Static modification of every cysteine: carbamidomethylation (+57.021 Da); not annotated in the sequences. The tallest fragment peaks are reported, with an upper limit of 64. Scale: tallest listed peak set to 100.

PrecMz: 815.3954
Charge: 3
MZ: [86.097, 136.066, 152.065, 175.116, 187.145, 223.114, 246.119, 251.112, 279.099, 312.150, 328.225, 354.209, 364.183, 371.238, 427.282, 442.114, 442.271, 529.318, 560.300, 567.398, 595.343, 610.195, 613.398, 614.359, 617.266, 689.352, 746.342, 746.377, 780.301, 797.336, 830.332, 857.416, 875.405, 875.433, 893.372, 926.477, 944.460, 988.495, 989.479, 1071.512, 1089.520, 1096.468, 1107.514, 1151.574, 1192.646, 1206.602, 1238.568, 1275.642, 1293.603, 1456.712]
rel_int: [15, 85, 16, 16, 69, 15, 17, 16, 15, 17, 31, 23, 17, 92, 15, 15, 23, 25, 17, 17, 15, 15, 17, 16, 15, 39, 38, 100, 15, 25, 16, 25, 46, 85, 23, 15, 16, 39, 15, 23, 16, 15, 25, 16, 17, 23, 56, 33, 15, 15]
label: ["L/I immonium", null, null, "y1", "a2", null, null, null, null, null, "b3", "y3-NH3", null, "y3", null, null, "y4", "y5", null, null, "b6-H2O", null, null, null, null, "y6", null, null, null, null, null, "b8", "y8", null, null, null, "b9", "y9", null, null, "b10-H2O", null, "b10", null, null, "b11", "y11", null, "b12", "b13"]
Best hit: TILVADEDSYVSYIEGCSAPVR
Probability correct: 0.99
Lower-ranked matches: none close
Chemical formula: C106H166N26O38S | Precursor error: +2.7 ppm | Matched intensity: 45% | Protein's organism: Escherichia coli | Measured neutral mass: 2443.164 Da | Order not fixed by the main ion series: T1-L3, V4-D8, E15-G16, P20-V21

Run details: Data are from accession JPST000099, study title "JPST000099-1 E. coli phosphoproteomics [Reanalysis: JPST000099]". Material from Escherichia coli was analysed. The proteins had been digested by trypsin. Tandem mass spectra were obtained on TripleTOF 5600.